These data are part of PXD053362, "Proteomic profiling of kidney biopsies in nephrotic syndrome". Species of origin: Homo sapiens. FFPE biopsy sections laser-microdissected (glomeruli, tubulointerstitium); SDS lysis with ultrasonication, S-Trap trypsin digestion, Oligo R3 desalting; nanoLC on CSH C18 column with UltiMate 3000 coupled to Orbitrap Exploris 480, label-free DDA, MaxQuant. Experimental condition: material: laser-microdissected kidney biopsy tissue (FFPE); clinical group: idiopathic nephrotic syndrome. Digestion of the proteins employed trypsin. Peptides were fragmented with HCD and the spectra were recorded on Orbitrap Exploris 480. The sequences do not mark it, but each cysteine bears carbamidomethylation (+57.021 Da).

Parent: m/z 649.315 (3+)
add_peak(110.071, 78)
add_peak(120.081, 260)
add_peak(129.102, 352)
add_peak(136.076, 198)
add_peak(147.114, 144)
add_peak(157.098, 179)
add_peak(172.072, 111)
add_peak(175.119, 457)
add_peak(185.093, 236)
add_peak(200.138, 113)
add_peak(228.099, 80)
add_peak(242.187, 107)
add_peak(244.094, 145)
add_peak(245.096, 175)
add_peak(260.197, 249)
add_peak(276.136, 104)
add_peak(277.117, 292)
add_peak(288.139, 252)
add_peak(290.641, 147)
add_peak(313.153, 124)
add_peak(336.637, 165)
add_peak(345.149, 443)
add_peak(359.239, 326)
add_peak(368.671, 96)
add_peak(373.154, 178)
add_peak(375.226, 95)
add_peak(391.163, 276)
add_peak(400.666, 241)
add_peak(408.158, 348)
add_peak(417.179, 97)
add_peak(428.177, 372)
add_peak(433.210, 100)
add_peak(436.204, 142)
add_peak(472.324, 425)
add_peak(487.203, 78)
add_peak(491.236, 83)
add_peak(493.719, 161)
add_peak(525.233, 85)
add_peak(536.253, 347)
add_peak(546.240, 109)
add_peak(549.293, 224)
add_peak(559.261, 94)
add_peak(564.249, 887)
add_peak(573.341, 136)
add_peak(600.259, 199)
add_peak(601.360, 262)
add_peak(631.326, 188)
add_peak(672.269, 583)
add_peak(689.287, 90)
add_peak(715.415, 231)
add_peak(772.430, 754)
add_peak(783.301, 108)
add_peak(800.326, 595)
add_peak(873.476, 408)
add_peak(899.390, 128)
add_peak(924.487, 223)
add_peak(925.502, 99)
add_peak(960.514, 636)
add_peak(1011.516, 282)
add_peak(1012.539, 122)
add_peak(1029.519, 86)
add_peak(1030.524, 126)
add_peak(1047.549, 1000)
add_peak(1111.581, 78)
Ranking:
  SPENPM[+15.9949]QVSSTGNELAIR (confidence 98%)
Modified residues: oxidation on M6
Molecular formula: C79H132N24O31S
Calculated mass: 1944.9211 Da
Protein's organism: Homo sapiens
Fragment annotation: a2 = 157.098 | internal GN = 172.072 | y1 = 175.119 | b2 = 185.093 | internal EN = 244.094 | internal PM[+15.9949] = 245.096 | y3 = 359.239 | internal PM[+15.9949]Q = 373.154 | b4 = 428.177 | y4 = 472.324 | b5 = 525.233 | y5 = 601.360 | b6 = 672.269 | y6 = 715.415 | y7 = 772.430 | b7-NH3 = 783.301 | b7 = 800.326 | y8 = 873.476 | b8 = 899.390 | y9 = 960.514 | y10-H2O = 1029.519 | y10-NH3 = 1030.524 | y10 = 1047.549